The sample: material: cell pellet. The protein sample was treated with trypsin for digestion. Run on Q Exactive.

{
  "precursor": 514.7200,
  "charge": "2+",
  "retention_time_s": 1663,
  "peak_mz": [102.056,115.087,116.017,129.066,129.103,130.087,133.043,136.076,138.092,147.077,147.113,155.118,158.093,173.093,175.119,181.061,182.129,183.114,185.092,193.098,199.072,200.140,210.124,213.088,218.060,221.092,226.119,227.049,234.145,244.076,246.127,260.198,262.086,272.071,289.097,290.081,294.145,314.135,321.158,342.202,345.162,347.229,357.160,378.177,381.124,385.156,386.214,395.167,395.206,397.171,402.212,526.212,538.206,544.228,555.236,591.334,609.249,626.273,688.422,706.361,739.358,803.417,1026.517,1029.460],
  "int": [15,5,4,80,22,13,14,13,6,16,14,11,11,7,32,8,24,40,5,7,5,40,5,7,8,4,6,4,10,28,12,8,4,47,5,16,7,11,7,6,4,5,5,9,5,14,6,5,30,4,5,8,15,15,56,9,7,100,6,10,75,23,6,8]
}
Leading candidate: EC[Carbamidomethyl]LAC[Carbamidomethyl]GYR
How sure: confident
Mods: carbamidomethylation on C2 and carbamidomethylation on C5
Elemental formula: C41H65N13O14S2
Error: +3.8 ppm
Share of listed intensity explained: 49%
Bond coverage: 5 of 7
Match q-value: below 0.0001
Source protein: Transcriptional repressor NrdR (nrdR, A0A0B7H174)
Observed mass: 1027.425 Da
Order taken from the database: E1-C2, G6-Y7
Peak labels: 102.056 is a1; 133.043 is Imm-C(cam); 136.076 is Imm-Y; 158.093 is y1-NH3; 175.119 is y1; 193.098 is int(GY-CO); 218.060 is int(C[Carbamidomethyl]G); 221.092 is int(GY); 262.086 is a2; 272.071 is b2-H2O; 289.097 is int(AC[Carbamidomethyl]G); 290.081 is b2; 321.158 is y2-NH3; 345.162 is int(C[Carbamidomethyl]LA); 378.177 is y3-NH3; 381.124 is int(C[Carbamidomethyl]GY); 385.156 is b3-H2O; 395.206 is y3; 538.206 is y4-NH3; 555.236 is y4; 609.249 is y5-NH3; 626.273 is y5; 739.358 is y6